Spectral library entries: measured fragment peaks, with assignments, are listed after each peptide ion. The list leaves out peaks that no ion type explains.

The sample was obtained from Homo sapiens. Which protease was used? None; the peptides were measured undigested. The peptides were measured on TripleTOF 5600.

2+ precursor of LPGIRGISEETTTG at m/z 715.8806
183.1460 18 a2
537.3530 26 b5
568.3050 21 b11-H2O 2+
577.3520 16 b6-NH3
618.8450 16 b12-H2O 2+
669.3540 27 b13-H2O 2+
678.3700 22 b13 2+
707.4630 33 b7
794.4850 17 b8
1050.5060 19 y10
1052.5760 100 b10
1135.6110 51 b11-H2O
1153.6071 26 b11
1236.6600 40 b12-H2O
1254.6780 20 b12
Certainty: very high

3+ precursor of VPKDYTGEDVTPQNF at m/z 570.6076
120.0810 100 imm. F
166.0840 42 y1
197.1250 25 b2
263.1050 46 y2-NH3
280.1240 36 y2
505.2420 49 y4
704.3540 23 b6
1005.4470 30 b9
1006.4240 66 y9
1104.5140 27 b10
1107.5160 40 y10
1188.5580 26 b11-NH3
1205.5649 62 b11
Certainty: very high